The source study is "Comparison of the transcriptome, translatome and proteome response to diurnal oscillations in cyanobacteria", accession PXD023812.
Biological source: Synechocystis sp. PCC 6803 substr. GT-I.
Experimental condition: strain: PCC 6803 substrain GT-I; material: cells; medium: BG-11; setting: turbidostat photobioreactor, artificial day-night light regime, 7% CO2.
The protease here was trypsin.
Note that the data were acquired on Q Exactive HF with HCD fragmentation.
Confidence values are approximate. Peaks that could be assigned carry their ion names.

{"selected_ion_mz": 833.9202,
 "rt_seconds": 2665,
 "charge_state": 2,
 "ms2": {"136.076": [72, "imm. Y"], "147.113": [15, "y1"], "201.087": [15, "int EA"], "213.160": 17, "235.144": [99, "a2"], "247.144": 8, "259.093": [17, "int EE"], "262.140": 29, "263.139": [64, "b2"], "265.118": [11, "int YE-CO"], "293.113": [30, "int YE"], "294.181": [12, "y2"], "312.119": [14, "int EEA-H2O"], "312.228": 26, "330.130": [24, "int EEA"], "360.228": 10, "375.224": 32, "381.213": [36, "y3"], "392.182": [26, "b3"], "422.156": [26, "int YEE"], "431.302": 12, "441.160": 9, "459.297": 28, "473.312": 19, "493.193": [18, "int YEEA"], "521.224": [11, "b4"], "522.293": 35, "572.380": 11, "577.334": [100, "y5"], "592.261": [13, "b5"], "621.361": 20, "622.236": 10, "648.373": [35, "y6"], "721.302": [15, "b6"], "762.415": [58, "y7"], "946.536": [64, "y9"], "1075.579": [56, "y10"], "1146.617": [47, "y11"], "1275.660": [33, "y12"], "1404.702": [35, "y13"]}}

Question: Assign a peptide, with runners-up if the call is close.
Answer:
1) VYEEAELANAPVSFK, probability 99%